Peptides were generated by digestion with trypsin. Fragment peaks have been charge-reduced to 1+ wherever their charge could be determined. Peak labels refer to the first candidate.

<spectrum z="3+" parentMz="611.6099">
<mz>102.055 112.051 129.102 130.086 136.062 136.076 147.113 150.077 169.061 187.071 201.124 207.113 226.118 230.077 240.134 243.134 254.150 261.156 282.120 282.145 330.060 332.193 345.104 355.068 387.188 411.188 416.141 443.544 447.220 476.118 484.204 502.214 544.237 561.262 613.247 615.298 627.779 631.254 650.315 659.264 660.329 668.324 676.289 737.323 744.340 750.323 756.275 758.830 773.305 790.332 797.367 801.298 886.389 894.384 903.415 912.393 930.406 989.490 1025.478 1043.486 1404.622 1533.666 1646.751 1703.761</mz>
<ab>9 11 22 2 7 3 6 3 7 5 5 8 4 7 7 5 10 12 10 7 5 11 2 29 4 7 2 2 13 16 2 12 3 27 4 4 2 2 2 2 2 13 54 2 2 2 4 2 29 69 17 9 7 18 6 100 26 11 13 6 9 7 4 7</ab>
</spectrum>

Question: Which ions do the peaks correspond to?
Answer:
147.11,y1
261.16,y2
332.19,y3
447.22,y4
561.26,y5
676.29,y6
790.33,y7
903.42,y8
1404.62,y12
1533.67,y13
1646.75,y14
1703.76,y15
187.07,b2
930.41,b8
1043.49,b9
129.10,y1-H2O
130.09,y1-NH3
544.24,y5-NH3
659.26,y6-NH3
773.31,y7-NH3
886.39,y8-NH3
758.83,y13-NH3 2+
169.06,b2-H2O
282.15,b3-H2O
411.19,b4-H2O
668.32,b6-H2O
797.37,b7-H2O
912.39,b8-H2O
1025.48,b9-H2O
627.78,b11-H2O 2+
102.06,a1
230.08,internal ND
243.13,internal LE
345.10,internal DND
387.19,internal EKE
416.14,internal DNDA
502.21,internal KEED

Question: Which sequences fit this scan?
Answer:
1. EGLEKEEDLNDNDANK (prob. 99%)

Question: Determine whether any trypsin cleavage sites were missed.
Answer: After K5; 1 in total.

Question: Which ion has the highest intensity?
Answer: The signal at m/z 912.393 corresponds to b8-H2O, namely the first 8 residues (EGLEKEED), charge 1+ after loss of water.

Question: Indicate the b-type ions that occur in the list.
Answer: b2, b8 and b9.

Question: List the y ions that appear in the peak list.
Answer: y1, y2, y3, y4, y5, y6, y7, y8, y12, y13, y14 and y15.